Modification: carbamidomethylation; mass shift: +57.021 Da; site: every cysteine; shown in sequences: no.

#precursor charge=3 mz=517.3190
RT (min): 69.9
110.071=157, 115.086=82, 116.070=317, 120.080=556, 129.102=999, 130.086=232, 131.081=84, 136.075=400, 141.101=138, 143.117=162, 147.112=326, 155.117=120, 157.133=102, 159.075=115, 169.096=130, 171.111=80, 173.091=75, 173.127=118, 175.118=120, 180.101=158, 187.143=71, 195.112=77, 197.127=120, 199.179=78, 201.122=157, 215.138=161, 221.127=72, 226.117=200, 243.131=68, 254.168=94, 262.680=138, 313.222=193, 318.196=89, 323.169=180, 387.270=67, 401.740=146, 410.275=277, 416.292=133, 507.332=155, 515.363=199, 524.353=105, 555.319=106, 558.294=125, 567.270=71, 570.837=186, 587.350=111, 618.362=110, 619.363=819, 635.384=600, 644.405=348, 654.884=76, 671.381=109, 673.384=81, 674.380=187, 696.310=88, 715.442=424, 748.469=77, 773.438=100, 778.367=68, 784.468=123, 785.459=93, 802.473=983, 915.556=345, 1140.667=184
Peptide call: KLAPPQISAEVLRK (very strong)
Mods: none
Mass error: +0.0 ppm
Explained intensity: 65%
Precursor neutral mass: 1548.935 Da
Order taken from the database: K1-L2, L12-R13
Fragment annotation:
129.102 → y1-H2O+
130.086 → y1-NH3+
131.081 → internal SA-CO
141.101 → internal AP-CO
147.112 → y1+
159.075 → internal SA
169.096 → internal AP
173.127 → internal IS-CO
195.112 → internal PP
197.127 → b4-NH3++
201.122 → internal IS
226.117 → internal PQ
254.168 → b5++
313.222 → b3+
318.196 → b6++
323.169 → internal PPQ
401.740 → y7++
410.275 → b4+
416.292 → y3+
515.363 → y4+
570.837 → y10++
618.362 → b6-NH3+
619.363 → y11++
635.384 → b6+
644.405 → y5+
654.884 → y12++
715.442 → y6+
748.469 → b7+
784.468 → y7-H2O+
802.473 → y7+
915.556 → y8+
1140.667 → y10+

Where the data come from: Proteins were cut into peptides with trypsin. Instrument used: Q Exactive Plus. Fragmentation used: HCD.